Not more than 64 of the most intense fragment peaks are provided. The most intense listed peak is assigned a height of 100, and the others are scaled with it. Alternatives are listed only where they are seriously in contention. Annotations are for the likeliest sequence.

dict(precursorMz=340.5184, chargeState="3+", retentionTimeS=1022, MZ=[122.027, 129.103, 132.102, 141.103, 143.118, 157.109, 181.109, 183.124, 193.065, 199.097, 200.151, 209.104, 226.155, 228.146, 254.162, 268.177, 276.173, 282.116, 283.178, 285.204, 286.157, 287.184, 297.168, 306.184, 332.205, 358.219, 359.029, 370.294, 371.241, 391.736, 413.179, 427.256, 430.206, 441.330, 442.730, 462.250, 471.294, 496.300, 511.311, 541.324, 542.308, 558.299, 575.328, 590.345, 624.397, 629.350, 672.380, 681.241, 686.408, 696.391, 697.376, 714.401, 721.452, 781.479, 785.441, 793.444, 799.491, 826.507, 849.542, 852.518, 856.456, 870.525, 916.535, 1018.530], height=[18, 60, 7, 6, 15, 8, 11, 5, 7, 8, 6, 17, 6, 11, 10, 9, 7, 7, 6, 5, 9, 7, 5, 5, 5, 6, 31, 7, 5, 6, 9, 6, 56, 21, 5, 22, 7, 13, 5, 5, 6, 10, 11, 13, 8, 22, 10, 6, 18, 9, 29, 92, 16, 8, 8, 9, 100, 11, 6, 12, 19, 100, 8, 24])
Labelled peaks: 122.027 -> y1+, 193.065 -> y2+, 462.250 -> y4+, 590.345 -> y5+, 228.146 -> b2+, 430.206 -> b4+, 558.299 -> b5+, 714.401 -> b6+, 297.168 -> b3-H2O+, 413.179 -> b4-NH3+, 696.391 -> b6-H2O+, 697.376 -> b6-NH3+, 200.151 -> a2+, 287.184 -> a3+, 686.408 -> a6+
Candidate: RASDKRIAC (prob. 99%)
Precursor mass error: -0.8 ppm | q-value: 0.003 | Protein's organism: Homo sapiens

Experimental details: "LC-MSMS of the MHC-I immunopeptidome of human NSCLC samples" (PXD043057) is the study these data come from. Derived from Homo sapiens. Sample details: material: lung tumor tissue; clinical group: non-small cell lung carcinoma; extract: MHC class I immunoprecipitation (W6/32), eluted peptides. Take into account that no protease digestion was applied to these peptides. Instrument | orbitrap.